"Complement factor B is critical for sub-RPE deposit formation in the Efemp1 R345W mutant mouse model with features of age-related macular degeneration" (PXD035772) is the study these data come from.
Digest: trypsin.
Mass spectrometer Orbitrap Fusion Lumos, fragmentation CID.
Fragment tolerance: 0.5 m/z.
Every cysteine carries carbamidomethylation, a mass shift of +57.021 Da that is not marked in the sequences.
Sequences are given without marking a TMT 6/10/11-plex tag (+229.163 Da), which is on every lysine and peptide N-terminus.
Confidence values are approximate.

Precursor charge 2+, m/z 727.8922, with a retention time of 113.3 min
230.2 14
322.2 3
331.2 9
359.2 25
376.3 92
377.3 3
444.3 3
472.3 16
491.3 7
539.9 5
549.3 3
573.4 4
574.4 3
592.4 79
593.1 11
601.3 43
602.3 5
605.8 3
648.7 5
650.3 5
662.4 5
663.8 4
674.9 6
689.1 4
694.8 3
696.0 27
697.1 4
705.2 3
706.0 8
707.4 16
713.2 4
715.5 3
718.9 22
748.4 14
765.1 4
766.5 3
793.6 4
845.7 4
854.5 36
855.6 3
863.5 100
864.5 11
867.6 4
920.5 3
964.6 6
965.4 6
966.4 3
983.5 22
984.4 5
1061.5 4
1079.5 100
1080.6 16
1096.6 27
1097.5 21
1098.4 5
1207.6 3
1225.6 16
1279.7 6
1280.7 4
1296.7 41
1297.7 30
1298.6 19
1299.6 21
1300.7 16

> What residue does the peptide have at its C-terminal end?
K, lysine.

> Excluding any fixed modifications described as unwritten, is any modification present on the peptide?
No modifications to list.

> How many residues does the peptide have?
8 residues in total.

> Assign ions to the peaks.
376.3 is y1+, 491.3 is y2+, 592.4 is y3+, 707.4 is y4+, 854.5 is y5+, 983.5 is y6+, 1096.6 is y7+, 359.2 is b1+, 472.3 is b2+, 601.3 is b3+, 748.4 is b4+, 863.5 is b5+, 964.6 is b6+, 1079.5 is b7+, 965.4 is y6-H2O+, 1061.5 is b7-H2O+, 331.2 is a1+, 444.3 is a2+, 573.4 is a3+, 718.9 is prec-H2O++, 377.3 is y1+ iso1, 602.3 is b3+ iso1, 855.6 is y5+ iso1, 864.5 is b5+ iso1, 984.4 is y6+ iso1, 1080.6 is b7+ iso1, 1097.5 is y7+ iso1

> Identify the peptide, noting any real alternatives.
ELEFDTDK
Estimated confidence: very high, 99%
Close rivals: none in contention

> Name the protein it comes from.
Laminin subunit gamma-2 (Lamc2, Q61092), residues 1062 to 1069.

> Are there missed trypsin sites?
No missed sites.

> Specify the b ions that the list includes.
b1, b2, b3, b4, b5, b6 and b7.